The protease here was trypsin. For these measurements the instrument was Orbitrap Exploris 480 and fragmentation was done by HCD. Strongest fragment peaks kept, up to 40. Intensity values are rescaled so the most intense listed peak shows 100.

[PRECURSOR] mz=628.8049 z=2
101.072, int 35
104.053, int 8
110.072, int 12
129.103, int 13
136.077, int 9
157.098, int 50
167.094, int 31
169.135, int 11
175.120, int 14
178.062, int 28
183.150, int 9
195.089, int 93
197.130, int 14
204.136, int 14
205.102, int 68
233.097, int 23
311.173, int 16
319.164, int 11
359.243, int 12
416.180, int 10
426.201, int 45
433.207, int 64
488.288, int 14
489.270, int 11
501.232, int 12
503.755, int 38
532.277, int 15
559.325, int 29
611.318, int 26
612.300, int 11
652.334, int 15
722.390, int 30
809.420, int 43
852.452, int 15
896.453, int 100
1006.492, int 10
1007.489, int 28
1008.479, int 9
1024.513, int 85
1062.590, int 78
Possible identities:
* TMQSSYAEAIR, 99%
Modified residues: none
Chemical formula: C52H85N15O19S
Calculated mass: 1255.5867 Da
Matched intensity: 47%
Backbone bonds with an ion: 8 of 10
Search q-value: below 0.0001
Precursor neutral mass: 1255.595 Da
Ions assigned: 896.453 y8; 1024.513 y9; 205.102 a2; 809.420 y7; 503.755 y9-H2O^2+; 101.072 immonium Q; 722.390 y6; 559.325 y5; 1007.489 y9-NH3; 233.097 b2; 175.120 y1; 488.288 y4; 359.243 y3; 1006.492 y9-H2O; 136.077 immonium Y; 104.053 immonium M